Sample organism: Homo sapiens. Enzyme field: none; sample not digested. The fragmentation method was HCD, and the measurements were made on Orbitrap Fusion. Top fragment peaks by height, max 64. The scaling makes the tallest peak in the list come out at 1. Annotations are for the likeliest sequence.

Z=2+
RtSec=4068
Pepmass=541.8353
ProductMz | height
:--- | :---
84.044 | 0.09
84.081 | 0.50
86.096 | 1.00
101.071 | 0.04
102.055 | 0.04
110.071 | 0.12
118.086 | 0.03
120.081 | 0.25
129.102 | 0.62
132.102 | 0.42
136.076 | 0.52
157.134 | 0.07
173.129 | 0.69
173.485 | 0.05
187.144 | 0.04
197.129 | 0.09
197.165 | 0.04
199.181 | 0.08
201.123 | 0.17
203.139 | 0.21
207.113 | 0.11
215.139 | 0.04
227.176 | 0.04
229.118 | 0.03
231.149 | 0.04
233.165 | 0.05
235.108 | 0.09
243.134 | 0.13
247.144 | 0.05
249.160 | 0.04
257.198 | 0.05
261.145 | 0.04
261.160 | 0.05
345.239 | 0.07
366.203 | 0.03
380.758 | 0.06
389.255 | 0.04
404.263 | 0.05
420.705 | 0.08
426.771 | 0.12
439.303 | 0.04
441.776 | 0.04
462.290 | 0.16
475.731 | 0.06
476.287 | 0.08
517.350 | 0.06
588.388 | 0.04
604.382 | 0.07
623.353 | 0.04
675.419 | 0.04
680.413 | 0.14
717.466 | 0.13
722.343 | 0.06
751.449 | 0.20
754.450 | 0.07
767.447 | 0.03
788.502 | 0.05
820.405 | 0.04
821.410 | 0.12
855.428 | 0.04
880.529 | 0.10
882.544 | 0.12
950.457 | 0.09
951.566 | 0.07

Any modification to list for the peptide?
No modifications to list.

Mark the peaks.
132.102: y1 | 203.139: y2 | 366.203: y3 | 754.450: y6 | 882.544: y7 | 441.776: y7^2 | 201.123: b2 | 604.382: b5 | 717.466: b6 | 880.529: b7 | 951.566: b8 | 476.287: b8^2 | 439.303: b4-18 | 173.129: a2 | 207.113: int YA-28 | 233.165: int FI-28 | 235.108: int YA | 257.198: int KK | 261.160: int FI | 389.255: int KFI | 404.263: int KKF | 517.350: int LKKF | 84.081: imm(K-17) | 86.096: imm(L/I) | 120.081: imm(F) | 136.076: imm(Y)

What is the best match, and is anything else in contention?
SLKKFIYAL, 0.99

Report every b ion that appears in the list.
b2, b5, b6, b7 and b8.

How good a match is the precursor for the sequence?
With a calculated m/z of 541.8341, the error comes to +2.3 ppm.

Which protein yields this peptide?
HEAT repeat-containing protein 1 (HEATR1, Q9H583), residues 792 to 800.